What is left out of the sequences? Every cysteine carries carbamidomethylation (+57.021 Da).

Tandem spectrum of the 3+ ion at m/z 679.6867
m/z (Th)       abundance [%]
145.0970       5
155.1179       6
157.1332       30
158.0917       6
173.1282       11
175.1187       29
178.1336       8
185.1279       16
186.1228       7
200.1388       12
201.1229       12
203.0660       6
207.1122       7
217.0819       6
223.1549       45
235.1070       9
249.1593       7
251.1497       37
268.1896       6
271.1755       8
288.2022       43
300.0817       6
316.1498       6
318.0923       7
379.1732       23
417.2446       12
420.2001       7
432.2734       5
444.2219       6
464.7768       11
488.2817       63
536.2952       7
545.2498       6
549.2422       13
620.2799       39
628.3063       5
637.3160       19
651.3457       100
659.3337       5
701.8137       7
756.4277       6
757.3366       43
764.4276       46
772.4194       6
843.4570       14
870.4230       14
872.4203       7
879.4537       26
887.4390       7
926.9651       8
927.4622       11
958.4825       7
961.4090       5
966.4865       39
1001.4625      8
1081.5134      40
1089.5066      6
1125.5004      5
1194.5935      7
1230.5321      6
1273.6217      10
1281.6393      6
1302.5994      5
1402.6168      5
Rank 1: LAKGKEESLDSDLYAELR (confidence 0.99)
Calculated mass: 2036.0426 Da
Precursor error: -2.1 ppm
Explained intensity: 63%
Taxon: Homo sapiens
Stretches of unproven order: L1-A2, K3-E7
Labelled peaks: y5 651.3457 | y4 488.2817 | y6 764.4276 | y2 288.2022 | y9 1081.5134 | y8 966.4865 | a2 157.1332 | y1 175.1187 | y7 879.4537 | b12++ 637.3160 | b2 185.1279 | b8 843.4570 | int. SL 201.1229 | int. AK 200.1388 | y3 417.2446 | y16++ 13C 927.4622 | int. SL-CO 173.1282 | b12 1273.6217 | int. YA 235.1070 | y16++ 926.9651 | y2-NH3 271.1755 | int. KG 186.1228 | int. YA-CO 207.1122 | y10 1194.5935 | int. DSD 318.0923 | int. SLD 316.1498 | y11 1281.6393 | b7 756.4277 | int. DS 203.0660 | int. DSD-H2O 300.0817 | int. ES 217.0819 | y1-NH3 158.0917 | b12-H2O++ 628.3063

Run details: In terms of species, the sample is from Homo sapiens. Sample conditions: clinical group: rheumatoid arthritis; material: CD14+ monocytes; method: LC-MS/MS Q Exactive. Fragmentation was carried out by HCD.